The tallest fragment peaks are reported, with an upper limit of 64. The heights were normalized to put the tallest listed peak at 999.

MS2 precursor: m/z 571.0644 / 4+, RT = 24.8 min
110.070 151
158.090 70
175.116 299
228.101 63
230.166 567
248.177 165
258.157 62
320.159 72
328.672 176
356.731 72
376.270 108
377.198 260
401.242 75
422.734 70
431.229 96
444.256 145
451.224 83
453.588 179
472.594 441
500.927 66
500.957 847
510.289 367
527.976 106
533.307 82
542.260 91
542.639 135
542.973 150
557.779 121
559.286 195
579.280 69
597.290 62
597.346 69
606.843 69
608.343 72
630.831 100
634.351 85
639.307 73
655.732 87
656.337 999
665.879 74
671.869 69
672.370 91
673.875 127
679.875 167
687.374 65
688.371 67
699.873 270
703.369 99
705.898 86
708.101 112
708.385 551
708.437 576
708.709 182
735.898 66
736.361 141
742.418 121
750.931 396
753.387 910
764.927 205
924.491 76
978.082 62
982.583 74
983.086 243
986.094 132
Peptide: (+229.16)-ERVEEK(+229.16)EGIPPQQQR
Est. probability: 0.99
Mods: a TMT 6/10/11-plex tag on the N-terminus and a TMT 6/10/11-plex tag on K6; Elemental formula: C92[13C]8H167N27[15N]2O31; Calculated monoisotopic mass: 2280.2592 Da; Precursor error: -13.4 ppm; Cleavages seen: 8 of 14; Observed mass: 2280.228 Da; Residues whose order the peaks leave open: E1-R2, V3-E7
Matched peaks: 158.090: y1-17, 175.116: y1, 230.166: tag ion, 258.157: b2^2, 320.159: y5-17^2, 328.672: y5^2, 377.198: y6^2, 431.229: y3, 451.224: internal-PPQQ, 453.588: b7^3, 472.594: b8^3, 510.289: b9^3, 542.260: y4-17, 542.639: b10^3, 542.973: b10^3 13C, 559.286: y4, 579.280: internal-PPQQQ, 597.346: b3-17, 606.843: b6-17^2, 639.307: y5-17, 656.337: y5, 679.875: b7^2, 699.873: b8-17^2, 708.385: b8^2, 736.361: y6-17, 753.387: y6, 764.927: b9^2

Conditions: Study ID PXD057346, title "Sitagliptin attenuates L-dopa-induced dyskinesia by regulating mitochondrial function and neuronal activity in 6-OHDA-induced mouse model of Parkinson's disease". The analysed material came from Mus musculus. The study tests whether sitagliptin, an antidiabetic drug, reduces L-dopa-induced dyskinesia in a mouse model of Parkinson's disease made by unilateral 6-OHDA lesion. Lesioned mice received L-dopa with vehicle or with sitagliptin for 11 days, and striatal proteomes were compared by TMT 11-plex labelling with high-pH fractionation. Recorded for this sample: run type: fraction series; material: striatum; mixed conditions: vehicle + L-dopa and sitagliptin + L-dopa; fraction: fraction 01. The protease used was trypsin. The fragmentation method was HCD, and the measurements were made on Orbitrap Exploris 240.